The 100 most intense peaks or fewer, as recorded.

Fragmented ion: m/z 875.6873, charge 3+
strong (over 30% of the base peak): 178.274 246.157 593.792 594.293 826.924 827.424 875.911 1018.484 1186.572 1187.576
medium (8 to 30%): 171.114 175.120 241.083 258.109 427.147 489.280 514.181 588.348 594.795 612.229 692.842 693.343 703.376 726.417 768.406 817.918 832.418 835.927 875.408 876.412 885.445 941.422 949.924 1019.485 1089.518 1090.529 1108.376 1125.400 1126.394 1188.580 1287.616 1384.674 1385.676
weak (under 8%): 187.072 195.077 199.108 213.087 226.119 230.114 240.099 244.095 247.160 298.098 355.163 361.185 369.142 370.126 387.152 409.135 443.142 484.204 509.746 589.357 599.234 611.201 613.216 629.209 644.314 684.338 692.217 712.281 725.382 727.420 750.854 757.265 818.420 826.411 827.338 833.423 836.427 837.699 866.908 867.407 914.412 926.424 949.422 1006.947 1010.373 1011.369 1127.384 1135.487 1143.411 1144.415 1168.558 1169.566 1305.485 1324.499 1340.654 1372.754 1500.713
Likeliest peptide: QEEGADAS[Phospho]EEDPTPAGEEDVKDAR (0.99)
PTMs: phosphorylation on S8
Formula: C101H158N29O51P
Precursor mass error: +0.1 ppm
Explained intensity: 57%
Cleavages seen: 14 of 23
Fragment matches:
m/z 171.114: int. PT-CO
m/z 175.120: y1
m/z 187.072: int. EG
m/z 199.108: int. PT
m/z 213.087: int. DP
m/z 226.119: int. PAG
m/z 230.114: a2
m/z 240.099: b2-H2O
m/z 241.083: b2-NH3
m/z 244.095: int. GAD
m/z 246.157: y2
m/z 247.160: y2 iso1
m/z 258.109: b2
m/z 355.163: int. PAGE
m/z 361.185: y3
m/z 369.142: b3-H2O
m/z 370.126: b3-NH3
m/z 387.152: b3
m/z 427.147: b4-NH3
m/z 484.204: int. PAGEE
m/z 489.280: y4
m/z 509.746: y9^2
m/z 588.348: y5
m/z 589.357: y5 iso1
m/z 593.792: y11^2
m/z 594.293: y11^2 iso1
m/z 594.795: y11^2 iso2
m/z 599.234: int. PAGEED
m/z 612.229: b6-H2O
m/z 613.216: b6-NH3
m/z 644.314: y12^2
m/z 692.842: y13^2
m/z 693.343: y13^2 iso1
m/z 703.376: y6
m/z 832.418: y7
m/z 833.423: y7 iso1
m/z 949.422: y18-H3PO4^2
m/z 949.924: y18-H3PO4^2 iso1
m/z 1006.947: y19-H3PO4^2
m/z 1018.484: y9
m/z 1019.485: y9 iso1
m/z 1089.518: y10
m/z 1090.529: y10 iso1
m/z 1135.487: y22-H3PO4^2
m/z 1143.411: b11-H3PO4
m/z 1144.415: b11-H3PO4 iso1
m/z 1168.558: y11-H2O
m/z 1169.566: y11-H2O iso1
m/z 1186.572: y11
m/z 1187.576: y11 iso1
m/z 1188.580: y11 iso2
m/z 1287.616: y12
m/z 1384.674: y13
m/z 1385.676: y13 iso1

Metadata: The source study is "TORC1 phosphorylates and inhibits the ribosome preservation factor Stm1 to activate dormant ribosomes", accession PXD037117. Species in the dataset: Saccharomyces cerevisiae and Homo sapiens. Sample conditions: extract: phosphopeptides (Fe(III)-IMAC enrichment). The instrument was Orbitrap Fusion Lumos.